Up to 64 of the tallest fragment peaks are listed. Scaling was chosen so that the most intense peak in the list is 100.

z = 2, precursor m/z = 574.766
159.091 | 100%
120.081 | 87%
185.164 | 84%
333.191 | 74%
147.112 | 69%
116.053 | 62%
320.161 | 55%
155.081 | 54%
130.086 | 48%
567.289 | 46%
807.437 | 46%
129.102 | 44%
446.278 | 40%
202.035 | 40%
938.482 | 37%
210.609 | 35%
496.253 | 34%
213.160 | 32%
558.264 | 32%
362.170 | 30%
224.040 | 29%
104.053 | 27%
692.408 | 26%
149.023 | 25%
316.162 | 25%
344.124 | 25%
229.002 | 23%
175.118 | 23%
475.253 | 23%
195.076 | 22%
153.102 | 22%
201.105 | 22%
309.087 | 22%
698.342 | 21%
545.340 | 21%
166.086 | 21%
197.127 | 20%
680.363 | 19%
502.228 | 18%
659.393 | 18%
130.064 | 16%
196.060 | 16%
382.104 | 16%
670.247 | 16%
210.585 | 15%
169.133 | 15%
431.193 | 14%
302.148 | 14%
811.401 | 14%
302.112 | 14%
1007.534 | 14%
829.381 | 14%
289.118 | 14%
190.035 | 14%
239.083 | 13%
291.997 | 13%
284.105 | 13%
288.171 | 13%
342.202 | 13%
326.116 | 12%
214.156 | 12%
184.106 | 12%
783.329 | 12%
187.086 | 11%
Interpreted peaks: 159.091 is imm W | 120.081 is imm F | 185.164 is a(2) | 320.161 is y(3) | 213.160 is b(2) | 166.086 is y(1) | 302.148 is y(3)-H2O | 829.381 is b(7) | 342.202 is b(3)
Proposed sequence: VIEADWDPGF
Posterior probability: 90%
Modified residues: none
Molecular formula: C54H73N11O17
Calculated mass: 1147.5186 Da
Share of listed intensity explained: 23%
Cleavages seen: 4 of 9
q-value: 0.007
Measured neutral mass: 1147.517 Da
Order taken from the database: V1-I2, A4-D7, P8-G9

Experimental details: Proteolysis: trypsin. MS/MS acquired on Q Exactive HF.